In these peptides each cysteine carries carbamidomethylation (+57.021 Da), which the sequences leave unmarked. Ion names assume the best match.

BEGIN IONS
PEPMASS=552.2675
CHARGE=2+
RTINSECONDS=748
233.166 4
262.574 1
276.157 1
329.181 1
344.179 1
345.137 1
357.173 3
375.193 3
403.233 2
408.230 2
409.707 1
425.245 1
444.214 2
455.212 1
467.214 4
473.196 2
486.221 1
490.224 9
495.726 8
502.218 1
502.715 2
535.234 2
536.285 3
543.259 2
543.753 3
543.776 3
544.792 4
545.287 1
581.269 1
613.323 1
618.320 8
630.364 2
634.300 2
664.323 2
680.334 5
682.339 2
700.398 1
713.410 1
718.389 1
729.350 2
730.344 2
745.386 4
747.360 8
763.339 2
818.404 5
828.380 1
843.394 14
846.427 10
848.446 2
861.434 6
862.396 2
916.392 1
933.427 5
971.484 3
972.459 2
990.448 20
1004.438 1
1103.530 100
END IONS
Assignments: y3 +AER at 375.193 | y4 +D at 490.224 | y5 +K at 618.320 | y6 +E at 747.360 | y7 +A at 818.404 | y7^2+ at 409.707 | y8 +D at 933.427 | y8^2+ at 467.214 | y9 +G at 990.448 | y9^2+ at 495.726 | b4 at 357.173 | b5 +E at 486.221 | b7 +KD at 729.350 | y4-NH3 at 473.196 | y6-NH3 at 730.344 | y8-NH3 at 916.392 | a4 at 329.181 | precursor-H2O^2+ at 543.259 | precursor-NH3^2+ at 543.753 | precursor at 1103.530
First choice: LGDAEKDAER (prob. 0.99)
Formula: C44H74N14O19 | Calculated mass: 1102.5255 Da | Share of listed intensity explained: 66% | Bonds covered: 7 of 9 | Protein: DNA topoisomerase (ATP-hydrolyzing) (Amuc_1286, B2URM6) | Protein's organism: Akkermansia muciniphila | Cleavage: one end was not made by the enzyme

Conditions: Origin (species): Akkermansia muciniphila ATCC BAA-835. The study asks how glycans shape growth and protein expression of Akkermansia muciniphila, Bifidobacterium breve and Bifidobacterium longum in monoculture and pairwise co-culture. Cultures were grown anaerobically for 24 h in BHI base medium alone or with glucose + N-acetylglucosamine, mucin or arabinoxylan, with three biological replicates each, and analysed by label-free proteomics. Conditions of this sample: strain: ATCC BAA-835; treatment: monoculture; medium: BHI base medium; material: cell pellet; time: 24 h. Proteins were subjected to digestion with trypsin. Instrument | timsTOF Pro.